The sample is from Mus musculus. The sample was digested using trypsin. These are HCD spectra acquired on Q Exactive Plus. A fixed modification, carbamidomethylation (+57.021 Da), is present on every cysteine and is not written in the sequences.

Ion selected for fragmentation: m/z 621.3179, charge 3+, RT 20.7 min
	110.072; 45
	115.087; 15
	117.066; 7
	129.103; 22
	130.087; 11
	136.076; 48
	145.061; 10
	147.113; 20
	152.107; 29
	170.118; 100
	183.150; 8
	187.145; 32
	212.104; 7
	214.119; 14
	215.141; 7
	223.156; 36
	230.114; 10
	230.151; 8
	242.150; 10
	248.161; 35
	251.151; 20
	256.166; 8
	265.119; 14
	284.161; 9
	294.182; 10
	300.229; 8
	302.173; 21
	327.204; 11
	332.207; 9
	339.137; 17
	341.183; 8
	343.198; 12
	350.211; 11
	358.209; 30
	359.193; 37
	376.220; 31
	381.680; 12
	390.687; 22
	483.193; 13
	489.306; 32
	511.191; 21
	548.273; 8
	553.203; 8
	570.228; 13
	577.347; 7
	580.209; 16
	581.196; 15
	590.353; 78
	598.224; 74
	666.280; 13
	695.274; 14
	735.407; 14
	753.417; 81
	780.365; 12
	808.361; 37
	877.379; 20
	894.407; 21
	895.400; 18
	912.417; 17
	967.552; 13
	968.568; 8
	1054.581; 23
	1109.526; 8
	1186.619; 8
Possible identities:
1) GSDNHSPISK[hydroxyisobutyryl]YTIQTK (prob. 0.90)
Modifications: hydroxyisobutyrylation on K10
Monoisotopic mass: 1860.9218 Da
Precursor mass error: +5.4 ppm
Matched intensity: 70%
Bonds covered: 12 of 15
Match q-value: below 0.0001
Protein: Contactin-1 (Cntn1, P12960)
Organism: Mus musculus
Precursor neutral mass: 1860.932 Da
Peak annotations: 110.07 (imm. H); 117.07 (a2); 129.10 (y1-H2O); 130.09 (y1-NH3); 136.08 (imm. Y); 145.06 (b2); 147.11 (y1); 187.15 (internal TI-CO); 212.10 (internal QT-H2O); 215.14 (internal TI); 230.11 (internal QT); 230.15 (y2-H2O); 242.15 (internal IQ); 248.16 (y2); 265.12 (internal YT); 284.16 (internal SK[hydroxyisobutyryl]-H2O); 302.17 (internal SK[hydroxyisobutyryl]); 339.14 (b7-H2O(2+)); 343.20 (internal TIQ); 358.21 (y3-H2O); 359.19 (y3-NH3); 376.22 (y3); 483.19 (a5); 489.31 (y4); 511.19 (b5); 570.23 (a6); 580.21 (b6-H2O); 581.20 (b6-NH3); 590.35 (y5); 598.22 (b6); 695.27 (b7); 735.41 (y6-H2O); 753.42 (y6); 780.37 (a8); 808.36 (b8); 877.38 (b9-H2O); 895.40 (b9); 967.55 (y7); 1054.58 (y8); 1109.53 (b10)